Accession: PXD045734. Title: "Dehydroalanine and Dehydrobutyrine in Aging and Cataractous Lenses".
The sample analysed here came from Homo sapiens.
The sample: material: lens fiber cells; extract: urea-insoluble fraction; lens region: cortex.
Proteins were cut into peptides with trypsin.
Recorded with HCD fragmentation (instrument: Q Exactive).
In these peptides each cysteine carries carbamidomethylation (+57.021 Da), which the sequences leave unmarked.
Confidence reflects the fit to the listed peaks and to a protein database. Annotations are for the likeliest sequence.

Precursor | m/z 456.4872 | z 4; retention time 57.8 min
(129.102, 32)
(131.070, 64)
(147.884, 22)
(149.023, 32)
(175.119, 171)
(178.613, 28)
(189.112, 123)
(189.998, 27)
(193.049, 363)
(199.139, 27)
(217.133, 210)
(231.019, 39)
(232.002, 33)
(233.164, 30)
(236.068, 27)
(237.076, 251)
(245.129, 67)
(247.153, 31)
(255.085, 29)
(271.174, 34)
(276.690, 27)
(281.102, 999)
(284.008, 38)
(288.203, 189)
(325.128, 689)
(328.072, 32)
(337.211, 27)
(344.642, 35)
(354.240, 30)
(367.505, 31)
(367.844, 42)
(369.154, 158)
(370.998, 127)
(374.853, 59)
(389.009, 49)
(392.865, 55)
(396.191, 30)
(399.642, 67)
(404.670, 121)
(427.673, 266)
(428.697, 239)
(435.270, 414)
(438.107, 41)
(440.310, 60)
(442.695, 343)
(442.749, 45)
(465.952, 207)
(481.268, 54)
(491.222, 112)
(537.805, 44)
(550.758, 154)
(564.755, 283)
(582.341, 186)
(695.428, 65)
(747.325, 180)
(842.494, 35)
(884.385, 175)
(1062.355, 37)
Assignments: [(175.119, "y1 +R"), (288.203, "y2 +I"), (435.270, "y3 +F"), (582.341, "y4 +F"), (695.428, "y5 +L"), (842.494, "y6 +F"), (747.325, "b6"), (884.385, "b7 +H"), (442.695, "b7 2+"), (491.222, "b8 2+ +P"), (564.755, "b9 2+ +F"), (271.174, "y2-NH3")]
Suggested sequence: PRFCADHPFLFFIR
ID confidence: secure
Elemental formula: C88H123N23O18S
Theoretical neutral mass: 1821.9137 Da
Mass error: +3.3 ppm
Explained intensity: 30%
Measured neutral mass: 1821.920 Da
Peptide ends: one end was not made by the enzyme
Stretches of unproven order: P1-D6